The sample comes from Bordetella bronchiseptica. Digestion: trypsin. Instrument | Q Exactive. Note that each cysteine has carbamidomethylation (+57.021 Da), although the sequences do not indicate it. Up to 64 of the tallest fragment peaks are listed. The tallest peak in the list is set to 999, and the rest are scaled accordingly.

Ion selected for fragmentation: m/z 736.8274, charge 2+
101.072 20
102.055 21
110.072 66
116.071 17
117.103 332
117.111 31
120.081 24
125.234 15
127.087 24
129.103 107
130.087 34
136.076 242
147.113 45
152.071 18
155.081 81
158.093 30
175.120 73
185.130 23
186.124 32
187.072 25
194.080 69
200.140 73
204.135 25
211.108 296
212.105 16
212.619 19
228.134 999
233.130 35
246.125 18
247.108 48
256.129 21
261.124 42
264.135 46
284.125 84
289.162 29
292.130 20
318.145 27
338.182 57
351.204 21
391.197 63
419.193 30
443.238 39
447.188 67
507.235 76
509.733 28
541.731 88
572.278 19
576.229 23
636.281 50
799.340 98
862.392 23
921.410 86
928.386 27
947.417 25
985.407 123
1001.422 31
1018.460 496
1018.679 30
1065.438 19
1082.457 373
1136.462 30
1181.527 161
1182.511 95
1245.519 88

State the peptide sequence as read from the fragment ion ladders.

Precursor record: m/z 736.8274 | charge 2+ | neutral mass 1471.640 Da.

y series, read from the C-terminus, beginning at water plus a proton (19.018):
y1 175.120: +156.102 = R
y2 289.162: +114.042 = N
y4 507.235: +218.073 = tentatively A + M(+15.99), or M + S, order unknown
y5 636.281: +129.046 = E
y6 799.340: +163.059 = Y
y7 928.386: +129.046 = E
y8 985.407: +57.021 = G
y9 1082.457: +97.050 = P
y10 1245.519: +163.062 = Y
The whole peptide (MH+) lies 227.13 above the last y ion, matching tentatively A + R, or L/I + N, or Q + V, order unknown

Stepping through the b ions from the N-terminus, beginning from a proton (1.007):
b2 228.134: +227.127 = tentatively A + R, or L/I + N, or Q + V, order unknown
b3 391.197: +163.063 = Y

These steps get as far as (227.127 Da)YPGEYE(218.073 Da)NR, leaving the gaps open.

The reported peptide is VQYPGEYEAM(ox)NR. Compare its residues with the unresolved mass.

227.127 Da is VQ, whose residues add up to 227.127.
218.073 Da is AM(ox), whose residues add up to 218.073.
The peptide's calculated mass is 1471.640 Da.

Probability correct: 0.99
Ion assignments: 175.120 (y_1), 289.162 (y_2), 507.235 (y_4), 636.281 (y_5), 799.340 (y_6), 928.386 (y_7), 985.407 (y_8), 1082.457 (y_9), 541.731 (y_9++), 1245.519 (y_10), 228.134 (b_2), 391.197 (b_3), 158.093 (y_1-NH3), 443.238 (y_4-CH4SO), 572.278 (y_5-CH4SO), 921.410 (y_8-CH4SO), 1018.460 (y_9-CH4SO), 1065.438 (y_9-NH3), 509.733 (y_9-CH4SO++), 1181.527 (y_10-CH4SO), 211.108 (b_2-NH3), 200.140 (a_2), 127.087 (PG-CO internal), 155.081 (PG internal), 187.072 (GE internal), 233.130 (YP-CO internal), 261.124 (YP internal), 264.135 (QY-CO internal), 284.125 (PGE internal), 292.130 (QY internal), 318.145 (YPG internal), 447.188 (YPGE internal), 576.229 (PGEYE internal), 101.072 (imm(Q)), 102.055 (imm(E)), 136.076 (imm(Y))